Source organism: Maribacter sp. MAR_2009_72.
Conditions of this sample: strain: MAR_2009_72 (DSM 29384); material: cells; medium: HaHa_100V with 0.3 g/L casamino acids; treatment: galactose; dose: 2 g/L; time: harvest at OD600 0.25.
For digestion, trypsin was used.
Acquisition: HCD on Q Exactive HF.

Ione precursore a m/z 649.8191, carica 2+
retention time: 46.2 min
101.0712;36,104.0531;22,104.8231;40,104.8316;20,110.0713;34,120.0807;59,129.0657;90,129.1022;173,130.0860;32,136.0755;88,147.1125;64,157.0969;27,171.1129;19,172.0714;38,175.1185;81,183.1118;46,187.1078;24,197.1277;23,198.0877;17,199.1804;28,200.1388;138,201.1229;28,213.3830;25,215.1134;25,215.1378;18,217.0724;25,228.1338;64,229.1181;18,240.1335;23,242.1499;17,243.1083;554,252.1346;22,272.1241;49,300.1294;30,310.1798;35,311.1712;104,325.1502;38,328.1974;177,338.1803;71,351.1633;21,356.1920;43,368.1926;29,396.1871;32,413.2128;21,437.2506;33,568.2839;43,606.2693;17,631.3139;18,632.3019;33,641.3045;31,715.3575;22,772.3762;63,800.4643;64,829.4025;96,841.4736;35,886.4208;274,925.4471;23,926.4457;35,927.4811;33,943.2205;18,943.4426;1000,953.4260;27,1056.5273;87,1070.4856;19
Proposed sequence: AGNIGGGGFMVYR [high, 95%] or AGNLGGGGFMVYR [very low, 5%]
Leucine and isoleucine cannot be told apart here.
PTMs: none
Molecular formula: C57H87N17O16S
Monoisotopic mass: 1297.6237 Da
Bonds covered: 11 of 12
Measured neutral mass: 1297.624 Da
Stretches of unproven order: A1-G2
Explained peaks under the best match: 101.07 (a2); 104.05 (immonium M); 120.08 (immonium F); 129.07 (b2); 136.08 (immonium Y); 171.11 (int. IG); 172.07 (int. GN); 175.12 (y1); 200.14 (int. NI-28); 215.11 (a3); 228.13 (int. NI); 243.11 (b3); 328.20 (a4); 338.18 (y2); 356.19 (b4); 396.19 (b5-17); 413.21 (b5); 437.25 (y3); 568.28 (y4); 641.30 (p-17(2+)); 715.36 (y5); 772.38 (y6); 829.40 (y7); 886.42 (y8); 943.44 (y9); 1056.53 (y10)